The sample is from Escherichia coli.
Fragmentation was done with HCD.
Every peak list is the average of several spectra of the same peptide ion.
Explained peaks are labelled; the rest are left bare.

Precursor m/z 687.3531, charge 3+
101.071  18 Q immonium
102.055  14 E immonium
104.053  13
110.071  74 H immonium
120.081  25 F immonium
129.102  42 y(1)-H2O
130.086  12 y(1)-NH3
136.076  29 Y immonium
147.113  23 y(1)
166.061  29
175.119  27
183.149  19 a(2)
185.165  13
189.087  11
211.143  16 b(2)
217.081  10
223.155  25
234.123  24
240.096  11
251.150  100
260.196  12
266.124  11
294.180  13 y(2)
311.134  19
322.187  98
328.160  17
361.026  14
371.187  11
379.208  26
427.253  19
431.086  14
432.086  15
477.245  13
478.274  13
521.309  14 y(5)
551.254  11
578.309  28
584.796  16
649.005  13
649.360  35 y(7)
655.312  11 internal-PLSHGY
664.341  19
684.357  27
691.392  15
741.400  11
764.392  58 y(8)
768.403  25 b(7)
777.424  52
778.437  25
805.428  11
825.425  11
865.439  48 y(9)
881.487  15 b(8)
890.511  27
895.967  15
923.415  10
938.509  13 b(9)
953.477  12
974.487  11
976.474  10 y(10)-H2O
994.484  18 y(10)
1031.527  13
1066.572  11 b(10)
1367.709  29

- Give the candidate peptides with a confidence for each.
  IPLSHGYLGQETN(+0.98)GAGGLFK (high)

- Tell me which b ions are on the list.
  b2, b7, b8, b9 and b10.

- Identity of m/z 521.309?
  m/z 521.309 is identified as y(5), representing the last 5 residues (GGLFK), charge 1+.

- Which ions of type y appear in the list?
  y1, y2, y5, y7, y8, y9 and y10.